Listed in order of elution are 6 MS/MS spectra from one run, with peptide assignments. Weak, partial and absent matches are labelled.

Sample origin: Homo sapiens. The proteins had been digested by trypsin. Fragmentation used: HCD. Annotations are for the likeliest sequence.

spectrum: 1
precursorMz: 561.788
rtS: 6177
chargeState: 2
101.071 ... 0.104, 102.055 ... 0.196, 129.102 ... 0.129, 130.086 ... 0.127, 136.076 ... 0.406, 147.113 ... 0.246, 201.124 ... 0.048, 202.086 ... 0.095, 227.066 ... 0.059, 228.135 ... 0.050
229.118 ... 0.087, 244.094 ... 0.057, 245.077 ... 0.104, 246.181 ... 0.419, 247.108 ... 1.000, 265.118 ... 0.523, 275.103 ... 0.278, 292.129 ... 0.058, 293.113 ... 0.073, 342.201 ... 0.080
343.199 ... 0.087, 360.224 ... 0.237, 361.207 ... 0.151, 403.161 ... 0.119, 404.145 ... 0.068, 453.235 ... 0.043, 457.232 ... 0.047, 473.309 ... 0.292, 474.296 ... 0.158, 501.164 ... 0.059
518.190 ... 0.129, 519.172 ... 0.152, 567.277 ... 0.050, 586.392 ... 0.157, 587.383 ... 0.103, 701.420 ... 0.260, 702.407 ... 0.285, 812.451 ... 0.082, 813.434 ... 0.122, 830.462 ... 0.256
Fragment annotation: 265.12 a2, 246.18 y2, 136.08 Imm-Y, 702.41 y6, 275.10 b2-H2O, 830.46 y7, 147.11 y1, 102.06 a1, 474.30 y4, 519.17 b4-NH3, 361.21 y3, 518.19 b4-H2O, 129.10 y1-H2O, 130.09 y1-NH3, 813.43 y7-NH3, 403.16 b3-H2O, 101.07 Imm-Q, 587.38 y5, 229.12 internal-DL, 343.20 y6-NH3++, 812.45 y7-H2O, 342.20 internal-DLL, 293.11 b2, 404.15 b3-NH3, 292.13 internal-YQ, 244.09 internal-QD, 201.12 internal-DL-CO, 457.23 internal-DLLN[Deamidated]
Interpretation: EYQDLLN[Deamidated]VK
Match confidence: 75%
Alternatives: EYQ[Deamidated]DLLNVK [25%]

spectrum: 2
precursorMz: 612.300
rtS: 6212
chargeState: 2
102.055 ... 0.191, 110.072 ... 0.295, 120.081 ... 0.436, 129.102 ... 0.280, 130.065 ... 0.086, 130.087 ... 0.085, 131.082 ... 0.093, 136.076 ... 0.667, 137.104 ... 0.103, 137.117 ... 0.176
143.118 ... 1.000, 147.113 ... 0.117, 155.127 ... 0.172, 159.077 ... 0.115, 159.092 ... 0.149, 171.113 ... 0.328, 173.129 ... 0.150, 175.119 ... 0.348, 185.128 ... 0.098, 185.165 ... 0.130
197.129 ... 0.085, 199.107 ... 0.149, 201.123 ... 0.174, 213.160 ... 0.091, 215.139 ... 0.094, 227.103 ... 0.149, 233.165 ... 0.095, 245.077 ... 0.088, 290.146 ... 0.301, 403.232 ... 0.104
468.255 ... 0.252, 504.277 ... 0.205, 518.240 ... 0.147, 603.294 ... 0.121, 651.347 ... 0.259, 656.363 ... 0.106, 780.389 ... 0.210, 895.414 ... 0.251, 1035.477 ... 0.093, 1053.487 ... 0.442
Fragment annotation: 143.12 a2, 1053.49 y9, 120.08 Imm-F, 175.12 y1, 171.11 b2, 290.15 y2, 651.35 y5, 895.41 y7, 780.39 y6, 504.28 y4, 102.06 Imm-E, 518.24 y9-H2O++, 603.29 prec-H2O++, 159.08 internal-GT, 403.23 y3, 215.14 internal-TL, 1035.48 y9-H2O, 131.08 internal-GT-CO, 245.08 internal-DE, 197.13 internal-TL-H2O
Interpretation: GIGTDEFTLN[Deamidated]R
Match confidence: 99%
Alternatives: nothing close

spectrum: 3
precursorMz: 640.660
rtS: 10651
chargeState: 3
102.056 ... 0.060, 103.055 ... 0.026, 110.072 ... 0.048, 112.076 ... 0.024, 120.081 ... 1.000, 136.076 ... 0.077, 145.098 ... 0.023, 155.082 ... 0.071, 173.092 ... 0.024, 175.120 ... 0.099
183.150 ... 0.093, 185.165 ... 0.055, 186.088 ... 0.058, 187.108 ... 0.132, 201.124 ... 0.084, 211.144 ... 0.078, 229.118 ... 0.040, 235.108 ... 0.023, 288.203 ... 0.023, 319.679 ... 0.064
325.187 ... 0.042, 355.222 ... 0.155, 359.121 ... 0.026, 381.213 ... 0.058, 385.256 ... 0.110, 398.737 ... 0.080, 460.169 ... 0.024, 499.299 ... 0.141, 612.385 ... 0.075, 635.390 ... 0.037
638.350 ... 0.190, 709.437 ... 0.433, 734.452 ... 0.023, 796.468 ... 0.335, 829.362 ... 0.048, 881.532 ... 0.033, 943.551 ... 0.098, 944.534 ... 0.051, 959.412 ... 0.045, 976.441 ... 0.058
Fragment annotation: 120.08 Imm-F, 709.44 y6, 796.47 y7, 638.35 y11++, 355.22 y6++, 499.30 y4, 385.26 y3, 175.12 y1, 183.15 internal-PL-CO, 201.12 internal-DI-CO, 398.74 y7++, 211.14 internal-PL, 612.39 y5, 155.08 b2-H2O, 102.06 Imm-E, 976.44 b9, 186.09 internal-AN, 829.36 b8, 959.41 b9-NH3, 325.19 internal-PLN, 229.12 internal-DI, 359.12 internal-END, 173.09 b2, 460.17 internal-TEND, 145.10 a2, 288.20 y2, 235.11 internal-FS
Interpretation: ATENDIANFFSPLNPIR selected as M+1
Match confidence: 90%
Alternatives: nothing close

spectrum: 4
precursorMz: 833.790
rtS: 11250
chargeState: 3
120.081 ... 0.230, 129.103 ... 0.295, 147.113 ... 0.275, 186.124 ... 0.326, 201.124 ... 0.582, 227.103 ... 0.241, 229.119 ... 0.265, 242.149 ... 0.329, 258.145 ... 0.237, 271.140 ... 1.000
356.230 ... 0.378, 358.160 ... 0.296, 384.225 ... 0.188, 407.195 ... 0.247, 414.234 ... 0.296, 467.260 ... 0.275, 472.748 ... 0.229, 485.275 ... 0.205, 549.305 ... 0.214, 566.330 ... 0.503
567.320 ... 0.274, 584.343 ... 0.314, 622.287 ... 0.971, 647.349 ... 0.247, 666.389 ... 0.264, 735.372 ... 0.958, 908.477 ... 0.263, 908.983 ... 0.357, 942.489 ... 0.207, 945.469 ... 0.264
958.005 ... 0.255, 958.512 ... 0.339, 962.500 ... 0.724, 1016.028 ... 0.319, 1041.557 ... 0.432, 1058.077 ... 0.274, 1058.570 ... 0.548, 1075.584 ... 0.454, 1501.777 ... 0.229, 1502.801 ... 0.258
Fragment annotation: 271.14 b3, 622.29 y5, 735.37 y6, 962.50 y8, 201.12 internal-TV, 1058.57 y9-NH3, 566.33 b6-H2O, 1075.58 y9, 356.23 a4, 908.98 y16++ iso1, 958.51 y17++ iso1, 242.15 internal-LQ, 186.12 internal-GK, 584.34 b6, 414.23 internal-VGKE, 129.10 a2, 147.11 y1, 467.26 b5-H2O, 567.32 b6-NH3, 1058.08 y19++, 666.39 b7-NH3, 945.47 y8-NH3, 908.48 y16++, 958.01 y17++, 407.20 y3, 647.35 b13-NH3++, 227.10 internal-EP, 258.15 y2-H2O, 1501.78 y13, 472.75 y8-H2O++, 485.28 b5, 384.23 b4
Interpretation: VGNLTVVGKEPESILQVLSQMEK selected as M+1
Match confidence: 90%
Alternatives: nothing close

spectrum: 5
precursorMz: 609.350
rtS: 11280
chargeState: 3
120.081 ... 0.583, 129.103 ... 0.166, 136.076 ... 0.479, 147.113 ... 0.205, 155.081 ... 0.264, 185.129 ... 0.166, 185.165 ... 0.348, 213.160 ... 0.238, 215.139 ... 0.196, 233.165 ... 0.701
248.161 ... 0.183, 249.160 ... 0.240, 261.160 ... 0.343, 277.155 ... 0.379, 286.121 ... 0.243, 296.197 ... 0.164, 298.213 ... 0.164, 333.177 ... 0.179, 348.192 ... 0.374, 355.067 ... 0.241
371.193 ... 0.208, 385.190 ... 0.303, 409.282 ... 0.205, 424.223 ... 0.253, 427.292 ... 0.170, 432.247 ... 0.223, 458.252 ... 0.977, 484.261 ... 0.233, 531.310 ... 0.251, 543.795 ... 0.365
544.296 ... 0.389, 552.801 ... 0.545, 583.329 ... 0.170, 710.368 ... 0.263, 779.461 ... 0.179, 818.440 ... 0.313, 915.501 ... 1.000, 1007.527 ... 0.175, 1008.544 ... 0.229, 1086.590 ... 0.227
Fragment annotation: 915.50 y9, 458.25 y9++, 185.17 a2, 818.44 y8, 385.19 internal-PGMV, 531.31 y5, 286.12 internal-PGM, 213.16 b2, 484.26 internal-PGMVV, 432.25 y4, 147.11 y1, 409.28 b4-H2O, 333.18 y3, 427.29 b4, 583.33 internal-PGMVVV, 129.10 y1-H2O, 298.21 internal-VVV, 296.20 b3-H2O
Interpretation: VLTILEQ[Deamidated]IPGMVVVADK
Match confidence: 80%
Alternatives: VLTILEQIPGMVVVADK selected as M+1 [15%]

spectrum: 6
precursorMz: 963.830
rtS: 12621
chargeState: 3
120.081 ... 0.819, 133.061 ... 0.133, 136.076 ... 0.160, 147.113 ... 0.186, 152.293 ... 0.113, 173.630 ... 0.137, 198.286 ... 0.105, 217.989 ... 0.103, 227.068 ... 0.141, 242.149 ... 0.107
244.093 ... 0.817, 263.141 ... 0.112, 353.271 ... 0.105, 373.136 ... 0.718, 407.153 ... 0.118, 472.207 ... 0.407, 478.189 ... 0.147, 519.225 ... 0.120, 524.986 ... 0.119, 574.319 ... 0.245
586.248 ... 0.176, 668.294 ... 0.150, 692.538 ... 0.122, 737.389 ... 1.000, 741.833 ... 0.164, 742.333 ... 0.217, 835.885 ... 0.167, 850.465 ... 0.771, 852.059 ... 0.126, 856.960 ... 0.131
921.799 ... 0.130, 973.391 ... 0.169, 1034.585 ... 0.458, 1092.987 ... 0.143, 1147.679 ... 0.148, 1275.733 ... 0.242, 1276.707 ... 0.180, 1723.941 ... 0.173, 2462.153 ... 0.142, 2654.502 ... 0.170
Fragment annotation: 737.39 y6, 120.08 Imm-F, 244.09 b2, 850.47 y7, 373.14 b3, 1034.59 y9, 472.21 b4, 574.32 y5, 1275.73 y12, 147.11 y1, 586.25 b5, 973.39 b8-NH3, 136.08 Imm-Y, 1147.68 y10, 227.07 b2-NH3, 519.23 internal-NFQE, 407.15 internal-YNE, 263.14 internal-YV, 242.15 internal-LGA
Interpretation: DQEVNFQEYVTFLGALALIYNEALK selected as M+1
Match confidence: 90%
Alternatives: nothing close